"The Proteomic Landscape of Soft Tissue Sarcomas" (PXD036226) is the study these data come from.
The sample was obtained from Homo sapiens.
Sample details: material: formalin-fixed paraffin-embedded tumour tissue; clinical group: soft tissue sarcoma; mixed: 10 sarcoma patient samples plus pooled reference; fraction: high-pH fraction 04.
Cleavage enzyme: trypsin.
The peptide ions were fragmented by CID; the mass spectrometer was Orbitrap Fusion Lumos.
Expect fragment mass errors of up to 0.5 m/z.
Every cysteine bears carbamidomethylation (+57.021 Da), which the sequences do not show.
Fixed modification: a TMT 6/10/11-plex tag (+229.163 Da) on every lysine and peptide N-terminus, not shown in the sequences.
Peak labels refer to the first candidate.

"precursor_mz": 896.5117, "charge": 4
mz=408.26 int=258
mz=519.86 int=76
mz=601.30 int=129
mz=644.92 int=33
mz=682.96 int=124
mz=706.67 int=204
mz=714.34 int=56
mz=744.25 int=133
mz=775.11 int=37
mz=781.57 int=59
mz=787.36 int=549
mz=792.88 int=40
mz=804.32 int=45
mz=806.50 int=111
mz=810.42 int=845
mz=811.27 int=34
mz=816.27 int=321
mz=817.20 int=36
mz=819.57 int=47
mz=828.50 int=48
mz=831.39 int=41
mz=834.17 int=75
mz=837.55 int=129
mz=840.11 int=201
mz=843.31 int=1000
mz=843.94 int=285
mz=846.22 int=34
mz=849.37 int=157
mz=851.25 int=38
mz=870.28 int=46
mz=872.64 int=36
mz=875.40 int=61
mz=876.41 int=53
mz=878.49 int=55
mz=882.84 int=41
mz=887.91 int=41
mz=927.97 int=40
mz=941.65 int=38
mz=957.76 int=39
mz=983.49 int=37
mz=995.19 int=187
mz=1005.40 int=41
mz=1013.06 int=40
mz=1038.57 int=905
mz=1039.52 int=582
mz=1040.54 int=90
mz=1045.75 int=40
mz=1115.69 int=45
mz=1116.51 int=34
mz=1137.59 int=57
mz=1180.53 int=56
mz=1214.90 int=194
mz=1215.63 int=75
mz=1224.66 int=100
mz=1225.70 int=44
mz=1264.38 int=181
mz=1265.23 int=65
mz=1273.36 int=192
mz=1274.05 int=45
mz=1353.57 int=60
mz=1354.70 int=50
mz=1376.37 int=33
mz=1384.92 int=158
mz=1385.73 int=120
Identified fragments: 1038.57 y9, 810.42 y7-H2O or b17-H2O+++, 1039.52 y9 isotope, 787.36 b16+++ or a3, 816.27 b17+++, 408.26 b3++, 706.67 b14+++, 1214.90 b17-H2O++, 1273.36 b18++, 995.19 b22+++, 1264.38 b18-H2O++, 1384.92 y24++, 849.37 b18+++, 744.25 b15+++, 601.30 y5, 682.96 b13+++, 1224.66 y11, 519.86 y9++, 1137.59 y10, 714.34 y6, 828.50 y7, 1225.70 y11 isotope, 941.65 y8
Best candidate: KLN[+0.9840]NLTFLYLDHNALESVPLNLPESLR - 0.50; KLNNLTFLYLDHN[+0.9840]ALESVPLNLPESLR - 0.35; KLNN[+0.9840]LTFLYLDHNALESVPLNLPESLR - 0.10
The peaks do not settle the modification site.
Protein's organism: Homo sapiens; Precursor neutral mass: 3582.018 Da